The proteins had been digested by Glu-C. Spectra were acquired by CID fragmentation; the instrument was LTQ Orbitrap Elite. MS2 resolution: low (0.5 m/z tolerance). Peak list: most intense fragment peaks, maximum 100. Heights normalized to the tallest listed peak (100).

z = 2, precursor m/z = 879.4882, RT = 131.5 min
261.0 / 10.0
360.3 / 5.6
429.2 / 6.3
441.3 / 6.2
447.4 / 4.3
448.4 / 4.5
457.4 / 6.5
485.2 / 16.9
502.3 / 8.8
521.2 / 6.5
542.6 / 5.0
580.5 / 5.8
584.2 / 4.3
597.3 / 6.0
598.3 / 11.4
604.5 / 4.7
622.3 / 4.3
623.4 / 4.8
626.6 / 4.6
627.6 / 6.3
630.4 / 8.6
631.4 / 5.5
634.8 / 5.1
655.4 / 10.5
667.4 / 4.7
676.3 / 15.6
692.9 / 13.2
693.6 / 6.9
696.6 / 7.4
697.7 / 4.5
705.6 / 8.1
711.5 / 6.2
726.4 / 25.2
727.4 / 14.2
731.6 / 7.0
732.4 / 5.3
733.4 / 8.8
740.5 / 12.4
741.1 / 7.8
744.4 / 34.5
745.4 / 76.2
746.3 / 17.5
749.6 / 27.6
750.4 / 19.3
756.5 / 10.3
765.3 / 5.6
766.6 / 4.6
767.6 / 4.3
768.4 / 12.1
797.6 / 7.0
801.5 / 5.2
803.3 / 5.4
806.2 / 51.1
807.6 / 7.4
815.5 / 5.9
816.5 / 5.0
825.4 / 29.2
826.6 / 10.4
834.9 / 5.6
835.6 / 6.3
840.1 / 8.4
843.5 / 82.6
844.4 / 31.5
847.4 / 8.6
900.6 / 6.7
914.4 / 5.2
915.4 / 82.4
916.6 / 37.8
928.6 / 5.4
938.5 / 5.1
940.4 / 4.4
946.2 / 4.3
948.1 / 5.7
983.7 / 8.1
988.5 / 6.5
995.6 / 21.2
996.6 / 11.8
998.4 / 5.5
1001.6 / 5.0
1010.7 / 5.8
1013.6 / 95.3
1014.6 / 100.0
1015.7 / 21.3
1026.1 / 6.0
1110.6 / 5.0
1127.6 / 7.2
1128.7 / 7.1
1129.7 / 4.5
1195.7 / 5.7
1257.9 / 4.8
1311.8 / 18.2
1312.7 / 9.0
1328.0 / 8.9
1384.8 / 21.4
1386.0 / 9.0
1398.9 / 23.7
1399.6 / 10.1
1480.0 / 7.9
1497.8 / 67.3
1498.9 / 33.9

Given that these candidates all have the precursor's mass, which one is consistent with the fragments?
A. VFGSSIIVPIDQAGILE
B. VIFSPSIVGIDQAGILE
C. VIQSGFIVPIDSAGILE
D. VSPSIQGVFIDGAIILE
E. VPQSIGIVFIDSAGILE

VIFSPSIVGIDQAGILE, choice B. Matches (b and y ions) = 11 for A, 20 for B, 10 for C, 6 for D and 5 for E.

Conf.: confident
Ion assignments:
261.0,y2+
360.3,b3+
429.2,b4-H2O+
447.4,b4+
502.3,y5+
630.4,y6+
726.4,b7-H2O+
744.4,b7+
745.4,y7+
746.3,y7+ isotope
815.5,a8+
825.4,b8-H2O+
826.6,b8-H2O+ isotope
843.5,b8+
844.4,b8+ isotope
900.6,b9+
915.4,y9+
916.6,y9+ isotope
995.6,b10-H2O+
1013.6,b10+
1014.6,y10+
1015.7,y10+ isotope
1127.6,y11+
1128.7,b11+
1129.7,b11+ isotope
1311.8,y13+
1312.7,y13+ isotope
1384.8,b14+
1386.0,b14+ isotope
1398.9,y14+
1480.0,b15-H2O+
1497.8,b15+
1498.9,b15+ isotope